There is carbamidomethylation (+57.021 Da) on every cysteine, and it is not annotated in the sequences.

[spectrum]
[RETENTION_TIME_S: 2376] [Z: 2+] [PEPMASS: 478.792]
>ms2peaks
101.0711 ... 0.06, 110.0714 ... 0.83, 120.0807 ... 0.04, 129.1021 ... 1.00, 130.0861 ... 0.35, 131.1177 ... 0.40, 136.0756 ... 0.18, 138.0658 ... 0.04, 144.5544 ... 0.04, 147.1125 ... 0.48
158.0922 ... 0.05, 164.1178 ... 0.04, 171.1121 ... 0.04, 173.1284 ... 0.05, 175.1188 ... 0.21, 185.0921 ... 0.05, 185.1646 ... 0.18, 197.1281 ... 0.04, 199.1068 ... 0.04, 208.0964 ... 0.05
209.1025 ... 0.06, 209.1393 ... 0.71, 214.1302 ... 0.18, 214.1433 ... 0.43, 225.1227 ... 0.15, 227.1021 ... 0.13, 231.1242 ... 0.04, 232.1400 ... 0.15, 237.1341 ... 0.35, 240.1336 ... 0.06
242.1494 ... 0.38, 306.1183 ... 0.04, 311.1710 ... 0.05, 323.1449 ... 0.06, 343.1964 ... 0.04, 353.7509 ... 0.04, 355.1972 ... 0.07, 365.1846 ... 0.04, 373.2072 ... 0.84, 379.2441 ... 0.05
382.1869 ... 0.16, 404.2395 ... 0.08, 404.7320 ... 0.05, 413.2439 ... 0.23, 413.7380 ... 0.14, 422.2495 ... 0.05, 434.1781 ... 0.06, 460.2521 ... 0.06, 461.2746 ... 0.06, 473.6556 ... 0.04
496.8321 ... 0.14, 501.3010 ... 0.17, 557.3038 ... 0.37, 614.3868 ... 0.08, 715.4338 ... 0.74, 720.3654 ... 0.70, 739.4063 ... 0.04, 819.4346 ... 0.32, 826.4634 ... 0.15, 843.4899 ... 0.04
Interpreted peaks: {"129.1021": "y1-H2O", "373.2072": "y3", "715.4338": "y6", "147.1125": "y1", "242.1494": "b2", "130.0861": "y1-NH3", "413.2439": "y7-H2O^2", "501.3010": "y4", "225.1227": "b2-NH3", "826.4634": "y7-NH3", "413.7380": "y7-NH3^2", "614.3868": "y5", "355.1972": "y3-H2O", "101.0711": "immonium Q", "422.2495": "y7^2", "343.1964": "b3", "843.4899": "y7"}
Peptide matches:
1) LQTLKPEK: confident
Calculated monoisotopic mass: 955.5702 Da; Explained intensity: 42%; Cleavages seen: 6 of 7; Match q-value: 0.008

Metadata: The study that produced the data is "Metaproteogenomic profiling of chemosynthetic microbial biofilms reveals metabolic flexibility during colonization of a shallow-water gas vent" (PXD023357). Experimental condition: organism: microbial mat metagenome (Epsilon- and Gammaproteobacteria); material: filamentous microbial biofilm; setting: shallow-water marine gas vent, about 3 m depth; extract: total protein, Laemmli buffer and urea, in-gel trypsin digest; method: label-free nanoLC-MS/MS, C18, Q Exactive HF, data-dependent acquisition. Proteins were proteolysed with trypsin.